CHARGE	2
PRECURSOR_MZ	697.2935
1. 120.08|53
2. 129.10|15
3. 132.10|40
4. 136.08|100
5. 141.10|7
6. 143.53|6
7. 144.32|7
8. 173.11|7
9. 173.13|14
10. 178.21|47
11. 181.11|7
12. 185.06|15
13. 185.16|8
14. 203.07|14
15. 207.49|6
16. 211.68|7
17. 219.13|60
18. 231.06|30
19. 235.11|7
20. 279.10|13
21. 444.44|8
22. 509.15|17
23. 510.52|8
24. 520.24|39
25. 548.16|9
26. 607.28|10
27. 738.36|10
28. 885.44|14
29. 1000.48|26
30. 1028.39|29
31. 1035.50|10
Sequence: DDYDFKEDFSL (confidence 0.99)
Calculated monoisotopic mass: 1392.5721 Da | Error: +0.2 ppm | Matched intensity: 66% | Cleavages seen: 6 of 10 | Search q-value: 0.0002 | Precursor neutral mass: 1392.572 Da | Order not fixed by the main ion series: Y3-D4, K6-D8
Fragment matches:
120.08 Imm-F
132.10 y1
136.08 Imm-Y
203.07 a2
219.13 y2
231.06 b2
235.11 FS internal
279.10 DY internal
509.15 b4
520.24 DFKE internal
738.36 y6
885.44 y7
1028.39 b8

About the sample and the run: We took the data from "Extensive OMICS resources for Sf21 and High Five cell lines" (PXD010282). Species listed for the study: Spodoptera frugiperda and Trichoplusia ni. Sample details: strain: High Five; material: cells; extract: tryptic peptides, high pH reversed-phase prefractionated; method: MaxQuant Andromeda peak list, HCD FTMS. Proteolysis was carried out with trypsin. The software merged each recognised isotope cluster into one peak at charge 1.